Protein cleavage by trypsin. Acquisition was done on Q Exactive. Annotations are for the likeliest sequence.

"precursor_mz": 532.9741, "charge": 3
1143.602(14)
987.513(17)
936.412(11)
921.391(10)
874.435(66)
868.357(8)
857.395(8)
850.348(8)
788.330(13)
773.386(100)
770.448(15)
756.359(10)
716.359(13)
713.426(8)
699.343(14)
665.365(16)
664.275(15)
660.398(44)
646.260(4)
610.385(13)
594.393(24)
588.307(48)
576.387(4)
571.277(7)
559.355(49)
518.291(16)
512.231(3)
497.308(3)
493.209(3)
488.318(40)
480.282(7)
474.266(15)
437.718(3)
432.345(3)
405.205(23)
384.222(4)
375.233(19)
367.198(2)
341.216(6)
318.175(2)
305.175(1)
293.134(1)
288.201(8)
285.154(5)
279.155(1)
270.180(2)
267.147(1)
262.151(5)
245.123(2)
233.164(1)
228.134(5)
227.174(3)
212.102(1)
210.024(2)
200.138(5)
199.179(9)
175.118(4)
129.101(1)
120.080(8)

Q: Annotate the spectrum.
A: 175.118 (y1+), 288.201 (y2+), 474.266 (y4+), 588.307 (y5+), 716.359 (y6+), 773.386 (y7+), 874.435 (y8+), 437.718 (y8++), 987.513 (y9+), 1143.602 (y11+), 227.174 (b2+), 341.216 (b3+), 610.385 (b6+), 571.277 (y5-NH3+), 699.343 (y6-NH3+), 756.359 (y7-NH3+), 857.395 (y8-NH3+), 199.179 (a2+), 200.138 (int. IN-CO), 228.134 (int. IN), 270.180 (int. IGV), 285.154 (int. NIG), 384.222 (int. NIGV)

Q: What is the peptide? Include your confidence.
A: LINIGVLTGQNGEIR (prob. 0.99)
Probable second peptide in the scan: TPYMGGGFGATALLSR [z=3] - 262.151 (y2+), 375.233 (y3+), 488.318 (y4+), 493.209 (b4+), 559.355 (y5+), 660.398 (y6+), 664.275 (b7+), 868.357 (b9+)